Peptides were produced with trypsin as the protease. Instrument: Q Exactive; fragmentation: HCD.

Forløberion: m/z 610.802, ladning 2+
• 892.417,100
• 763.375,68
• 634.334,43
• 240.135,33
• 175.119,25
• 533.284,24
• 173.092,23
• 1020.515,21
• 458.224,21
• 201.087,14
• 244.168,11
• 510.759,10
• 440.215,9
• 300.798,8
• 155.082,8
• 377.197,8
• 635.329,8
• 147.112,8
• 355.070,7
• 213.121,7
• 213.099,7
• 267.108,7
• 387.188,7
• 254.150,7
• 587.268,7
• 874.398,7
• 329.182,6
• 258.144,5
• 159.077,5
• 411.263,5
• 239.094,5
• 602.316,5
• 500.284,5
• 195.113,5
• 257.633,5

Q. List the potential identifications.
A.
1) AEKEETGVAMR (near certain, 99%)

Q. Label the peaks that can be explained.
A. 159.077 (internal-TG), 173.092 (a2), 175.119 (y1), 201.087 (b2), 240.135 (internal-EK-H2O), 258.144 (internal-EK), 329.182 (b3), 377.197 (y3), 387.188 (internal-EKE), 440.215 (b4-H2O), 458.224 (b4), 510.759 (y9^2+), 533.284 (y5), 587.268 (b5), 634.334 (y6), 763.375 (y7), 874.398 (y8-H2O), 892.417 (y8), 1020.515 (y9)

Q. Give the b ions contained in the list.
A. b2, b3, b4 and b5.

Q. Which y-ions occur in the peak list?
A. y1, y3, y5, y6, y7, y8 and y9.

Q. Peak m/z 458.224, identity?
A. m/z 458.224 is assigned as b4, that is, the first 4 residues (AEKE), charge 1+.